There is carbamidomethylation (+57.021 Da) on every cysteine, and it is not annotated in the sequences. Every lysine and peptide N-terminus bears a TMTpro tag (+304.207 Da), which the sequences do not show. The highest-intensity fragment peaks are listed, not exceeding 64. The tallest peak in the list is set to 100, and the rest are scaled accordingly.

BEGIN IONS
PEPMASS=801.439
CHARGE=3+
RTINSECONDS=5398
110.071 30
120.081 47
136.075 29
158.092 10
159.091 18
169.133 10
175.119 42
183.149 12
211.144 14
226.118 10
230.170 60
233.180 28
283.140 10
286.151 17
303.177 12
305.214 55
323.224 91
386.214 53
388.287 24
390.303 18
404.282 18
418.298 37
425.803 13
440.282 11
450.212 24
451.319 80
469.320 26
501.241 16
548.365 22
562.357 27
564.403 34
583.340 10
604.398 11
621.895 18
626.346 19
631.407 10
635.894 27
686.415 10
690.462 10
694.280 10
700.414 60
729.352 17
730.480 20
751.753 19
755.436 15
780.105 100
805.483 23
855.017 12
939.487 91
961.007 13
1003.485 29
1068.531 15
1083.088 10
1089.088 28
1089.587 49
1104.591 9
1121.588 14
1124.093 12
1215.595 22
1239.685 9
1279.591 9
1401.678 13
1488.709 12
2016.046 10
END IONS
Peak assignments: parent-CH4SO³⁺ at 780.105, y8-CH4SO at 939.487, b6²⁺ at 700.414, intact tag at 305.214, y3-CH4SO at 386.214, F immonium at 120.081, y1 at 175.119, b1 at 418.298, y8 at 1003.485, b5²⁺ at 635.894, b4²⁺ at 562.357, b3²⁺ at 469.320, y3 at 450.212, b8²⁺ at 805.483, y10-CH4SO at 1215.595, W immonium at 159.091, a1 at 390.303, y6-CH4SO at 729.352, y2-NH3 at 286.151, y4-CH4SO at 501.241, y9-CH4SO at 1068.531, y11-CH4SO at 1401.678, b2²⁺ at 425.803, y2 at 303.177, y12-CH4SO at 1488.709, b9²⁺ at 855.017, y1-NH3 at 158.092, y5 at 694.280, y10 at 1279.591
Assignment: LKSWFEPLVEDM(+15.99)QR
Probability correct: 99%
Modified residues: oxidation on M12
Chemical formula: C97[13C]14H174N22[15N]4O30S
Calculated monoisotopic mass: 2401.2961 Da
Matched intensity: 52%
Bonds covered: 11 of 13
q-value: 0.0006
Taxon: Homo sapiens
Precursor neutral mass: 2401.295 Da
Order not shown by the fragments: P7-L8, E10-D11

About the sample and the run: Source organism: Homo sapiens. Digestion enzyme: trypsin. Data were collected with HCD fragmentation on Orbitrap Exploris 480.